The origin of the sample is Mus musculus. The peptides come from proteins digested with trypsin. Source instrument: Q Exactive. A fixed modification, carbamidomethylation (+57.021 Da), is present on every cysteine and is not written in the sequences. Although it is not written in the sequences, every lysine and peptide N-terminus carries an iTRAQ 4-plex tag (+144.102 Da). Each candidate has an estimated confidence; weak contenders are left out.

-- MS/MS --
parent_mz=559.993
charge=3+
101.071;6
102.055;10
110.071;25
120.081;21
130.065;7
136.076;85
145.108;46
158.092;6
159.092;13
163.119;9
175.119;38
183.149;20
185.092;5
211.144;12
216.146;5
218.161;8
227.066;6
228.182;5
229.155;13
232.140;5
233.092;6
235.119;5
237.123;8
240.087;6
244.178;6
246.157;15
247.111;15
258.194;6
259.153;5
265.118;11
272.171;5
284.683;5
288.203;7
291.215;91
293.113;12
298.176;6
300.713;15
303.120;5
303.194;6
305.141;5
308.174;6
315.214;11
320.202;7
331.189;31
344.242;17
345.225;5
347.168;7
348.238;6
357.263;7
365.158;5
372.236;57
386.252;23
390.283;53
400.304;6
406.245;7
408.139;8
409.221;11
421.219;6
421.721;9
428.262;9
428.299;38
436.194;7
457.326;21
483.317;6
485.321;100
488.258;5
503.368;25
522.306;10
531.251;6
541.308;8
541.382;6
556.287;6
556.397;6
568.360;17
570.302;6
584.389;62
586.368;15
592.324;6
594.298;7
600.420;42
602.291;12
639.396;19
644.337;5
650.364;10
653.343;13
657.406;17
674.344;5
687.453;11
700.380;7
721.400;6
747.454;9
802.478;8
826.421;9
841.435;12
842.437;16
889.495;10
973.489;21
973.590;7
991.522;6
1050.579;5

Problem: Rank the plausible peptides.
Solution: GGLIVYEDSPLVK (prob. 0.99)

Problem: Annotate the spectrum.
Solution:
485.321 → b4
291.215 → y1
136.076 → Imm-Y
584.389 → b5
372.236 → b3
390.283 → y2
145.108 → tag ion
600.420 → y4
503.368 → y3
457.326 → a4
344.242 → a3
300.713 → y4(2+)
687.453 → y5
102.055 → Imm-E
747.454 → b6
802.478 → y6
408.139 → int YED
298.176 → int SPL
556.397 → a5
991.522 → b8
259.153 → b2